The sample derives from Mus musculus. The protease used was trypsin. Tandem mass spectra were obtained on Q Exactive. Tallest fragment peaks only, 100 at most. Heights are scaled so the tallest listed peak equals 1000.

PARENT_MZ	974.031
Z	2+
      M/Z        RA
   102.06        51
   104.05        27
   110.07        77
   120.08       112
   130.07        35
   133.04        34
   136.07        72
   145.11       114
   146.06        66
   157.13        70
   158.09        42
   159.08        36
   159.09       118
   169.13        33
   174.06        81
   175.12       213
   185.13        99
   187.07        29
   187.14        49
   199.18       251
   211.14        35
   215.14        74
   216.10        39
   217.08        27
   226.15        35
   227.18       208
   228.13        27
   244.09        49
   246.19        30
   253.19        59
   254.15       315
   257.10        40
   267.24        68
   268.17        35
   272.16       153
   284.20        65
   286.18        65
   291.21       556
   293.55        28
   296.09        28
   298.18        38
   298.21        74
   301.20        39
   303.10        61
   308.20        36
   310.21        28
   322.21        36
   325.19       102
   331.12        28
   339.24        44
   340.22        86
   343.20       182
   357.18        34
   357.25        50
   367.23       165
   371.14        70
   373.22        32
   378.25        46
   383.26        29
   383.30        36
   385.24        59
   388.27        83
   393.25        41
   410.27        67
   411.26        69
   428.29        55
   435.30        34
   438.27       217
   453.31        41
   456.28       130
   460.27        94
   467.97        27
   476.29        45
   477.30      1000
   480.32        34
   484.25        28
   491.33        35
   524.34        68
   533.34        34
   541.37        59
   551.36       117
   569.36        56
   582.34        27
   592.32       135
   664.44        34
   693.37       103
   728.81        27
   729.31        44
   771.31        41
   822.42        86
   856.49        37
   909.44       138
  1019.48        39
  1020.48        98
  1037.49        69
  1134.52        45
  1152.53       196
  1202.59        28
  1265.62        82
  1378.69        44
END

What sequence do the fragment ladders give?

Precursor record: m/z 974.031 | charge 2+ | neutral mass 1946.047 Da.

Take water plus a proton (19.018) as the start and read the y series from the C-terminus:
y1 291.21: +272.19 = K(+144.10)
y2 477.30: +186.09 = W
y3 592.32: +115.02 = D
y4 693.37: +101.05 = T
y5 822.42: +129.05 = E
y6 909.44: +87.02 = S
y7 1037.49: +128.05 = Q
y8 1152.53: +115.04 = D
y9 1265.62: +113.09 = L/I
y10 1378.69: +113.07 = L/I
Delta mass, final y ion to intact peptide (MH+): 568.36 = a stretch of undetermined residues

The b ladder begins at 1.007 (a proton) and is read from the N-terminus:
b2 227.18: +226.17 = maybe L/I + L/I
b3 284.20: +57.02 = G
b4 385.24: +101.04 = T
b6 569.36: +184.12 = tentatively A + L/I, order unknown

What the steps support is [gap 226.17]GT[gap 184.12]LLDQSETDWK(itraq4); they leave the rest open. Each L may be isoleucine.

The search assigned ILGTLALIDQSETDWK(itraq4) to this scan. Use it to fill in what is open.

- IL: calculated 226.168, observed 226.17
- LA: calculated 184.121, observed 184.12
The peptide's calculated mass is 1946.048 Da.

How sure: 0.95
Explained peaks: immonium E (102.06); cleaved tag (145.11); internal LA-CO (157.13); internal GT (159.08); immonium W (159.09); internal LA (185.13); internal TL-CO (187.14); a2 (199.18); internal TL (215.14); internal QS (216.10); internal SE (217.08); b2 (227.18); internal DQ (244.09); internal LGT-H2O (254.15); internal TLA-H2O (268.17); internal LGT (272.16); b3 (284.20); internal TLA (286.18); y1 (291.21); internal LAL (298.21); internal DQS (331.12); internal GTLA (343.20); internal IDQ (357.18); a4 (357.25); b4-H2O (367.23); b4 (385.24); y2-NH3 (460.27); y2 (477.30); b5-H2O (480.32); a6 (541.37); b6-H2O (551.36); b6 (569.36); y3 (592.32); b7-H2O (664.44); y4 (693.37); y5 (822.42); y6 (909.44); y7-H2O (1019.48); y7-NH3 (1020.48); y7 (1037.49); y8-H2O (1134.52); y8 (1152.53); y9 (1265.62); y10 (1378.69)